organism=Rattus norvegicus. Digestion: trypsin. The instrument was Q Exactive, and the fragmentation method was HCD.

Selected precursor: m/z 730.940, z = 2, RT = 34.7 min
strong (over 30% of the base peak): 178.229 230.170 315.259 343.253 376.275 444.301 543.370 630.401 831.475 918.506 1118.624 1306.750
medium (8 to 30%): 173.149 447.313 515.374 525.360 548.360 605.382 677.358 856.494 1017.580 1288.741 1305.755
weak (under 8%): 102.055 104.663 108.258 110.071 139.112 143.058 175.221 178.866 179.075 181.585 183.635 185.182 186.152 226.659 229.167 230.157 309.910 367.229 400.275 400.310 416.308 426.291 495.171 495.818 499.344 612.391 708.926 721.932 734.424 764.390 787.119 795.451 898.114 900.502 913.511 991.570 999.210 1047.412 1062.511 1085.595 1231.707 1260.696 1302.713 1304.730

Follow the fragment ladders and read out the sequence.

The 2+ precursor at m/z 730.940 corresponds to a neutral mass of 1459.865 Da.

y fragments, read from the C-terminus, starting with one water and one proton (19.018):
y1 376.275: +357.257 = K(+229.16)
y2 447.313: +71.038 = A
y3 548.360: +101.047 = T
y4 605.382: +57.022 = G
y5 734.424: +129.042 = E
y6 831.475: +97.051 = P
y7 918.506: +87.031 = S
y8 1017.580: +99.074 = V
y9 1118.624: +101.044 = T
Delta (MH+ - last y): 342.25 = L/I with the terminal +229.16

Reading the b ions from the N-terminus, with a proton (1.007) as the start:
b1 343.253: +342.246 = L/I with the terminal +229.16
b2 444.301: +101.048 = T
b3 543.370: +99.069 = V
b4 630.401: +87.031 = S
b6 856.494: +226.093 = a gap that may be E + P (this step gives no order)
b7 913.511: +57.017 = G
b9 1085.595: +172.084 = a gap that may be A + T (this step gives no order)
Beyond the last b ion, up to the whole peptide (MH+, less water): 357.27 = K(+229.16)

For the matched peptide, [TMT6plex]-ITVSPEGTAK[TMT6plex], the calculated mass is 1459.865 Da. The mass differences alone cannot distinguish L from I.

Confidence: 99%
What each peak is:
ion	m/z
imm(E)	102.06
cleaved tag	230.17
a1	315.26
b1	343.25
y1	376.28
a2	416.31
b2-H2O	426.29
b2	444.30
y2	447.31
a3	515.37
b3-H2O	525.36
b3	543.37
y3	548.36
y4	605.38
b4-H2O	612.39
b4	630.40
precursor-H2O 2+	721.93
y5	734.42
y6	831.48
b6	856.49
y7-H2O	900.50
b7	913.51
y7	918.51
y8	1017.58
b9	1085.60
y9	1118.62